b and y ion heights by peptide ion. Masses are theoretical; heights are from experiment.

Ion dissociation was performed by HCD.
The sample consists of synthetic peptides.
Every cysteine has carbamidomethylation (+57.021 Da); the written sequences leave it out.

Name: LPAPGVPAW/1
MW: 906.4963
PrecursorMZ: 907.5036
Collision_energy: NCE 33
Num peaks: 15
205.097 9 y1
211.144 12 b2
276.134 12 y2
282.181 15 b3
373.187 100 y3
379.234 3 b4
436.255 12 b5
472.255 5 y4
529.277 1 y5
535.324 55 b6
626.330 36 y6
632.377 1 b7
697.367 3 y7
703.414 3 b8
794.420 3 y8

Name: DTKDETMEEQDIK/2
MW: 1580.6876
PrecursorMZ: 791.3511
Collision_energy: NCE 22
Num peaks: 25
147.113 15 y1
217.082 2 b2
260.197 59 y2
345.177 7 b3
375.224 9 y3
460.204 16 b4
503.282 10 y4
589.246 16 b5
632.325 10 y5
661.756 5 b11++
683.314 38 y11++
690.294 8 b6
718.298 1 b12++
733.838 100 y12++
761.368 15 y6
821.335 9 b7
892.408 11 y7
950.377 7 b8
993.456 16 y8
1079.420 4 b9
1122.498 15 y9
1207.478 5 b10
1237.525 28 y10
1322.505 28 b11
1435.589 4 b12

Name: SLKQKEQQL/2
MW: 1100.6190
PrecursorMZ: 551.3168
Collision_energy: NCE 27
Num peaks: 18
132.102 2 y1
201.123 26 b2
260.160 20 y2
329.218 6 b3
388.219 6 y3
421.740 11 b7++
451.259 100 y7++
457.277 15 b4
485.769 51 b8++
507.801 13 y8++
517.262 4 y4
585.372 7 b5
645.357 21 y5
714.414 9 b6
773.415 53 y6
842.473 27 b7
901.510 46 y7
970.532 3 b8

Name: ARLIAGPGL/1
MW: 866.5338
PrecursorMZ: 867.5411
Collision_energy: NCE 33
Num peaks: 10
228.146 39 b2
286.176 100 y3
341.230 20 b3
343.198 66 y4
414.235 40 y5
454.314 25 b4
525.351 33 b5
527.319 13 y6
582.372 33 b6
736.446 16 b8

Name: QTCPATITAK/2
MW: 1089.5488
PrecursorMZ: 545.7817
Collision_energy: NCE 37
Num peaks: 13
147.113 59 y1
218.150 42 y2
230.114 15 b2
319.198 52 y3
351.213 20 y7++
390.144 3 b3
431.229 6 y8++
432.282 18 y4
533.329 30 y5
604.366 26 y6
701.419 100 y7
861.450 22 y8
962.498 4 y9

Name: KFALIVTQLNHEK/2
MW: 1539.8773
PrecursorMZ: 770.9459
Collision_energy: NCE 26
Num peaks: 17
147.113 39 y1
347.208 18 b3
460.292 40 b4
527.257 19 y4
573.376 50 b5
633.364 27 y11++
633.372 27 b11++
640.341 30 y5
672.444 47 b6
697.893 56 b12++
706.898 45 y12++
768.400 22 y6
869.448 65 y7
968.516 100 y8
1081.600 69 y9
1265.721 62 y11
1265.736 62 b11

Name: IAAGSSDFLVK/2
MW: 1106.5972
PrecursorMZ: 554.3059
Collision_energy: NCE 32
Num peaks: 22
147.113 8 y1
185.128 100 b2
246.181 8 y2
256.166 8 b3
313.187 1 b4
354.700 1 y6++
359.265 10 y3
398.216 1 y7++
400.219 1 b5
426.727 1 y8++
462.245 1 y9++
497.764 1 y10++
506.334 15 y4
602.278 1 b7
621.361 4 y5
708.393 9 y6
749.346 4 b8
795.425 11 y7
852.446 36 y8
862.430 1 b9
923.483 75 y9
994.520 35 y10